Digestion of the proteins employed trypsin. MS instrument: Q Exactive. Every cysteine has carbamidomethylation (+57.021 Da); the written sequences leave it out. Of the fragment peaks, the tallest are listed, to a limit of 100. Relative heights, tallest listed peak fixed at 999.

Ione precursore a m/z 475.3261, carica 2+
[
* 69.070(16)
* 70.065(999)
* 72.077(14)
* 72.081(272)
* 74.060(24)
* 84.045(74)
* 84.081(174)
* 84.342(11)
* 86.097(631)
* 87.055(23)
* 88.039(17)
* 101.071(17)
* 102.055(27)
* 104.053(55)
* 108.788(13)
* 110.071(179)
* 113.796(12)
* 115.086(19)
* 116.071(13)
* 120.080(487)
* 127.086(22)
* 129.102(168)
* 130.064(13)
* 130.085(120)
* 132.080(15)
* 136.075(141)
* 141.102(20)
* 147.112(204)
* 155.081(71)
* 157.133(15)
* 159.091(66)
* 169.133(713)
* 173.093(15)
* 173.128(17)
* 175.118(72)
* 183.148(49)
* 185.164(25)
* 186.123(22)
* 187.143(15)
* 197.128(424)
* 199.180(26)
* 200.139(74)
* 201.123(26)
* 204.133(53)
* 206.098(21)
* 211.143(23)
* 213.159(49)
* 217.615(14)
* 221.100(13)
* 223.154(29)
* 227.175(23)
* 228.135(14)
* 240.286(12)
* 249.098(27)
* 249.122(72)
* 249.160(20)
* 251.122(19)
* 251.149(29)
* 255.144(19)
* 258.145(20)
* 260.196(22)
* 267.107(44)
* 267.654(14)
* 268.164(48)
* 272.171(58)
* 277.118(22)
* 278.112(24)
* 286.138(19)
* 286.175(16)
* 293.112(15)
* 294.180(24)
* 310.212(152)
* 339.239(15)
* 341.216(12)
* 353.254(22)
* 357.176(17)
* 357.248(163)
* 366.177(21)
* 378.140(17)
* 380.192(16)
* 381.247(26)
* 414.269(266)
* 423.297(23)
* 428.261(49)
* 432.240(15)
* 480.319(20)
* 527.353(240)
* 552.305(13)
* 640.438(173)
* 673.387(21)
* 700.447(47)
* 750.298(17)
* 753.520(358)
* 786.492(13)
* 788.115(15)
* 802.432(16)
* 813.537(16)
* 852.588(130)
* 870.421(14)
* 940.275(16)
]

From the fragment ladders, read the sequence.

Since the precursor at m/z 475.3261 has charge 2+, its neutral mass is 948.638 Da.

Starting from water plus a proton (19.018), the y series reads from the C-terminus:
y1 147.112: +128.094 = K
y2 260.196: +113.084 = L/I
y3 357.248: +97.052 = P
y4 414.269: +57.021 = G
y5 527.353: +113.084 = L/I
y6 640.438: +113.085 = L/I
y7 753.520: +113.082 = L/I
y8 852.588: +99.068 = V
The gap from the last y ion to the whole peptide (MH+) is 97.06, which corresponds to P

We read the b series from the N-terminus, starting from a proton (1.007):
b2 197.128: +196.121 = a gap (could be P + V, in either order)
b3 310.212: +113.084 = L/I
b4 423.297: +113.085 = L/I

The spectrum matches PVIILGPLK, whose calculated mass is 948.637 Da. Telling L from I takes more than these masses.

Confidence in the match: 99%
Fragment assignments: 147.112 y1+; 260.196 y2+; 357.248 y3+; 414.269 y4+; 527.353 y5+; 640.438 y6+; 753.520 y7+; 852.588 y8+; 197.128 b2+; 310.212 b3+; 423.297 b4+; 129.102 y1-H2O+; 130.085 y1-NH3+; 339.239 y3-H2O+; 169.133 a2+; 127.086 internal GP-CO; 155.081 internal GP; 183.148 internal PL-CO; 185.164 internal VI-CO; 199.180 internal II-CO; 211.143 internal PL; 213.159 internal VI; 227.175 internal II; 268.164 internal LGP; 381.247 internal ILGP; 70.065 immonium P; 72.081 immonium V; 84.081 immonium K-NH3; 86.097 immonium L/I